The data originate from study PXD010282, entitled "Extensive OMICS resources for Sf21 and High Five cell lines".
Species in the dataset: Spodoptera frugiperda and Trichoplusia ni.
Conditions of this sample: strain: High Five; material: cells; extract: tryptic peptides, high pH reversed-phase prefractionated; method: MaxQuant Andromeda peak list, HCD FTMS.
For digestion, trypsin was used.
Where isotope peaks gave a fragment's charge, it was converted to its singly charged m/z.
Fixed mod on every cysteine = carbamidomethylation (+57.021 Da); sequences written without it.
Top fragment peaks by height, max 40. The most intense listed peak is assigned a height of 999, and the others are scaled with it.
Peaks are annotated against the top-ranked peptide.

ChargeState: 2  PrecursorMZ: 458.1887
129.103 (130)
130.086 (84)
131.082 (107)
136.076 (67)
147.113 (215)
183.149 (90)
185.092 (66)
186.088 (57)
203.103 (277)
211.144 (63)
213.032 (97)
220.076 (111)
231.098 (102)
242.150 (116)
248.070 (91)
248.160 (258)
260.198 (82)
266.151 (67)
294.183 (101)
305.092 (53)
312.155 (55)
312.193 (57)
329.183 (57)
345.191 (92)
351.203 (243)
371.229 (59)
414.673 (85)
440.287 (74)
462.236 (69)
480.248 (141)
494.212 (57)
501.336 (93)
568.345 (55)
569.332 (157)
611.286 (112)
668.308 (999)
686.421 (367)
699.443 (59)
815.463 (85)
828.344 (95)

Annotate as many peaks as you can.
129.10: y1-H2O
130.09: y1-NH3
147.11: y1
220.08: a2
248.07: b2
294.18: y2
305.09: b3
351.20: y3
414.67: y7²⁺
462.24: y4-H2O
480.25: y4
611.29: y5
668.31: y6
828.34: y7

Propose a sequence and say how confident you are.
SCGMEGFK - 99%

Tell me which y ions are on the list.
y1, y2, y3, y4, y5, y6 and y7.